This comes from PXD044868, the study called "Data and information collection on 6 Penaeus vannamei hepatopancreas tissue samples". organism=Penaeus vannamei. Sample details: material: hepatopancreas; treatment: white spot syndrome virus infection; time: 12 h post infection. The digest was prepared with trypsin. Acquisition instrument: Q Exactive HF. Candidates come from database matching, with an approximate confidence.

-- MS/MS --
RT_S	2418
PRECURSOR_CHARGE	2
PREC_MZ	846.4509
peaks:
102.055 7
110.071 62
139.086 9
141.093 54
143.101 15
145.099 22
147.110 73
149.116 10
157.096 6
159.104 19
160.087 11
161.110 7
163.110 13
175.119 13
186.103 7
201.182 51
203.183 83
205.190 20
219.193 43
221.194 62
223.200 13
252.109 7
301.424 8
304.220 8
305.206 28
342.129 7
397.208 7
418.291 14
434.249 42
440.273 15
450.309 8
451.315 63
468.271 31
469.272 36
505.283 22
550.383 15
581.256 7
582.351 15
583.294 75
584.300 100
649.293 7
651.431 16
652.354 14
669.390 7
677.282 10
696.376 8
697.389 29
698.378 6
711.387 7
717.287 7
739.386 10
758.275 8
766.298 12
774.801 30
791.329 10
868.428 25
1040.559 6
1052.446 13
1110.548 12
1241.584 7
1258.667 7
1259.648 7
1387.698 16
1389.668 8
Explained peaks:
| m/z | ion |
|---|---|
| 451.32 | y1 |
| 434.25 | b1 |
| 868.43 | b5 |
| 505.28 | b2 |
| 582.35 | y2 |
| 652.35 | b3 |
| 1110.55 | b7 |
| 739.39 | b4 |
| 1241.58 | b8 |
| 102.06 | immonium E |
| 1258.67 | y8 |
| 711.39 | y3 |
| 1040.56 | y6 |
Putative peptide: (+304.21)-EAFSEIEMK(+304.21) (probable, 90%)
Modifications: an iTRAQ 8-plex tag on the N-terminus and an iTRAQ 8-plex tag on K9; Molecular formula: C61[13C]14H122N16[15N]2O23S; Error: -11.2 ppm; Intensity explained: 17%; Bond coverage: 8 of 8; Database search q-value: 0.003; Measured neutral mass: 1690.887 Da; Order not fixed by the main ion series: none